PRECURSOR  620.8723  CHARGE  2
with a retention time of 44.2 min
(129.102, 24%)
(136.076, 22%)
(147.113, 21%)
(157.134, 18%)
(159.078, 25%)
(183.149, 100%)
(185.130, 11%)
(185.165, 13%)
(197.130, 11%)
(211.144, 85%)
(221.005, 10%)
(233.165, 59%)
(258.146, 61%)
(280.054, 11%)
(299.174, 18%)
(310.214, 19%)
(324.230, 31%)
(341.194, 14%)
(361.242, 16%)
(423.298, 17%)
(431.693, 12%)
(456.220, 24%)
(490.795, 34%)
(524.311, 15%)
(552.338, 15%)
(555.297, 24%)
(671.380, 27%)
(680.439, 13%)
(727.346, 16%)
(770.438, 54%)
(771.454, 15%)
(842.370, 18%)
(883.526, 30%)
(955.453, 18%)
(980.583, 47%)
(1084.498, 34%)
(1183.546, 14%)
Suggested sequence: FIPLVFYTLK
Estimated confidence: very high
Also possible: none close
PTMs: none
Error: +2.7 ppm
Matched intensity: 42%
Cleavages seen: 7 of 9
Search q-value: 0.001
Residues whose order the peaks leave open: F1-I2, T8-L9
What each peak is: {"129.102": "y1-H2O", "136.076": "Y immonium", "147.113": "y1", "233.165": "a2", "310.214": "internal PLV", "324.230": "internal IPL", "361.242": "y3", "423.298": "internal IPLV", "490.795": "y8(2+)", "524.311": "y4", "671.380": "y5", "770.438": "y6", "883.526": "y7", "980.583": "y8"}

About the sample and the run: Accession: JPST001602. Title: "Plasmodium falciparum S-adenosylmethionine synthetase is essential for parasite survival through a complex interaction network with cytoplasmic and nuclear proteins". Sample details: organism: Plasmodium falciparum; strain: NF54; extract: streptavidin pull-down of biotinylated proteins; method: nanoLC-MS/MS Orbitrap Exploris 480 DDA positive mode. Digestion of the proteins employed trypsin. Fragmentation mode: HCD.